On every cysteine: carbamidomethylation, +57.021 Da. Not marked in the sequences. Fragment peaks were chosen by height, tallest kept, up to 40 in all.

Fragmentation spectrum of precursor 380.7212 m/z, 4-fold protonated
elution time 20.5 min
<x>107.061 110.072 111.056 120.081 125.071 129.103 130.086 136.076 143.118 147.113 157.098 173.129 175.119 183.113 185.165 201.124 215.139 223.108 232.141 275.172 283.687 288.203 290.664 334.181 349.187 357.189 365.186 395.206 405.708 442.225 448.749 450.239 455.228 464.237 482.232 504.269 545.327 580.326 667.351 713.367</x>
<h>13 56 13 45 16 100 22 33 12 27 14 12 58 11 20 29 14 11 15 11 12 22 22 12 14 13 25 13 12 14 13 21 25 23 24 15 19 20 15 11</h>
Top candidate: LKQQLLESPAHQK
Probability correct: 90%
Lower-ranked matches: -
Modified residues: none
Elemental formula: C67H114N20O20
Theoretical neutral mass: 1518.8518 Da
Precursor mass error: +2.5 ppm
Cleavages seen: 4 of 12
Protein match: Calmodulin-regulated spectrin-associated protein 1 (CAMSAP1, Q5T5Y3)
Taxon: Homo sapiens
Observed mass: 1518.856 Da
Assignments:
147.113,y1+
275.172,y2+
580.326,y5+
290.664,y5++
667.351,y6+
334.181,y6++
129.103,y1-H2O+
130.086,y1-NH3+
395.206,y3-NH3+
110.072,immonium H

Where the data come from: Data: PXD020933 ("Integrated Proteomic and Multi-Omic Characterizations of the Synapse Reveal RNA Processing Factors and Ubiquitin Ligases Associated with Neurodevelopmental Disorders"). The study's record names Homo sapiens and Mus musculus. Conditions of this sample: strain: hiPSC-derived induced neurons; material: induced neurons; time: 3 weeks; extract: postsynaptic density fraction. Digestion protease: trypsin. Data were collected with HCD fragmentation on Q Exactive.